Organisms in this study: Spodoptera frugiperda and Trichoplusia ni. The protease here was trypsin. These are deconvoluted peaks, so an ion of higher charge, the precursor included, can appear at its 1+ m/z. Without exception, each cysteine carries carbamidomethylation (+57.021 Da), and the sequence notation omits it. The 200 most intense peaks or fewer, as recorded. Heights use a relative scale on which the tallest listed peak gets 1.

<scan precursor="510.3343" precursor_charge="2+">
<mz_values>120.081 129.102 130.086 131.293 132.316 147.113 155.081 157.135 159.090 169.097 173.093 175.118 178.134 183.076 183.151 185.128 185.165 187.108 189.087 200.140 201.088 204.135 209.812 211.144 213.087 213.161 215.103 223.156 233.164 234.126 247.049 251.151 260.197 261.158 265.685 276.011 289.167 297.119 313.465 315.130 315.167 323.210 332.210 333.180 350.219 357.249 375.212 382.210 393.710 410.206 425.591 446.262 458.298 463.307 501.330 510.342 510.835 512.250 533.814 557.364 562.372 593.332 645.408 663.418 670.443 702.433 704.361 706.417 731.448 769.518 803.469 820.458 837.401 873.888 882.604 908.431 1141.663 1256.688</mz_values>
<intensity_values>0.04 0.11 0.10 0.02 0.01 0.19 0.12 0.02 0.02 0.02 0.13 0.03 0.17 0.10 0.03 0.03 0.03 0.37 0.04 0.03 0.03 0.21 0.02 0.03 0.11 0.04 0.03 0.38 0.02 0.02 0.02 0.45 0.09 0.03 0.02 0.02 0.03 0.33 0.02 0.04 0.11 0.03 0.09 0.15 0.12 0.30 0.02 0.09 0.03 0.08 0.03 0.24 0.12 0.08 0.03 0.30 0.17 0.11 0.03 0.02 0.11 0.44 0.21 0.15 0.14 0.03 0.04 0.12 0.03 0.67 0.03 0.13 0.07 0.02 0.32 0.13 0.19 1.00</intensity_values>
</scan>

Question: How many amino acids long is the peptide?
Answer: The peptide has 9 residues.

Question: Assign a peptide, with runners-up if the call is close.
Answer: HLVLVTPIK
Posterior probability: 99%

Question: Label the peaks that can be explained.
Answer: 129.102 is y1-H2O; 130.086 is y1-NH3; 147.113 is y1; 223.156 is a2; 251.151 is b2; 260.197 is y2; 323.210 is b6-H2O(2+); 332.210 is b6(2+); 350.219 is b3; 357.249 is y3; 458.298 is y4; 463.307 is b4; 501.330 is parent-H2O(2+); 557.364 is y5; 562.372 is b5; 645.408 is b6-H2O; 663.418 is b6; 670.443 is y6; 769.518 is y7; 882.604 is y8

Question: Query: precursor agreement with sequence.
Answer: Theoretical m/z 510.3342; mass error +0.1 ppm.

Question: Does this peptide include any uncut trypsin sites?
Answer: There are none.

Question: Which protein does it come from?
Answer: Large ribosomal subunit protein mL46 (SFRICE_002161, A0A2H1W792, Spodoptera frugiperda), residues 139 to 147; the same sequence is also encoded elsewhere (other genes: 2).

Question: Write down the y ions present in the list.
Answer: y1, y2, y3, y4, y5, y6, y7 and y8.